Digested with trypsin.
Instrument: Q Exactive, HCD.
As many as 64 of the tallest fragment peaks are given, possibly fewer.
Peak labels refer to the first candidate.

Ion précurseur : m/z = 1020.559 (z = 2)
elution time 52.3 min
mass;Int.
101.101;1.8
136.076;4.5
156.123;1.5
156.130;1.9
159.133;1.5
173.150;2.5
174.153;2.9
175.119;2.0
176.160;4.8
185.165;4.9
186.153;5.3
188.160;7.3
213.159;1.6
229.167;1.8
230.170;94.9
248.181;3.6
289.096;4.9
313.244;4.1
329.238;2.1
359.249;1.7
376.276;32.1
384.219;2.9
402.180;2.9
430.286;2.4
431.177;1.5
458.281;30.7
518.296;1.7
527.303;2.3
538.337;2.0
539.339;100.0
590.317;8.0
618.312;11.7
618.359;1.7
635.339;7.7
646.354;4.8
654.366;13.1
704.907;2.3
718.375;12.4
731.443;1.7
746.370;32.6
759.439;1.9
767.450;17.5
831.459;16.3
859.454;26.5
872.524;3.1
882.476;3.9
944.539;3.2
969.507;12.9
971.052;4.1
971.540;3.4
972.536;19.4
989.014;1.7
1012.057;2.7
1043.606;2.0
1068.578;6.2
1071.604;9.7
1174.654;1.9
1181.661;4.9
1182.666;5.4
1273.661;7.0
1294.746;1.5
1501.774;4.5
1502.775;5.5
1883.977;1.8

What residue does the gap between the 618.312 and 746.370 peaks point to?
The spacing comes out at 128.058. That corresponds to glutamine (Q), residue mass 128.059.

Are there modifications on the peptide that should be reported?
Yes, the peptide has a TMT 6/10/11-plex tag on the N-terminus, succinylation on K1, carbamidomethylation on C2 and a TMT 6/10/11-plex tag on K12.

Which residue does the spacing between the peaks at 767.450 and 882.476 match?
With a residue mass of 115.027, aspartate (D) matches the gap of 115.026.

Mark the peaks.
539.339 y2
230.170 intact tag
746.370 b3
376.276 y1
458.281 b1
859.454 b4
972.536 b5
767.450 y4
831.459 a4
654.366 y3
969.507 y6
718.375 a3
618.312 b2
1071.604 b6
590.317 a2
1273.661 b8
1068.578 y7
1502.775 b10 13C
1182.666 y8 13C
185.165 int. LV-CO
289.096 int. C[Carbamidomethyl]Q
1181.661 y8
136.076 Imm-Y
1501.774 b10
882.476 y5
944.539 a5
402.180 int. C[Carbamidomethyl]QI
430.286 a1
527.303 b6-H2O++
1043.606 a6
359.249 y1-NH3
213.159 int. LV
431.177 int. SDID
1294.746 y9

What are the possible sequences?
[TMT6plex]-K[Succinyl]C[Carbamidomethyl]QILVSDIDYK[TMT6plex] (probable, 90%)

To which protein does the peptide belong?
Nebulin (Neb, A0A571BF58), residues 3095 to 3106.

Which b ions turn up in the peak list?
b1, b2, b3, b4, b5, b6, b8 and b10.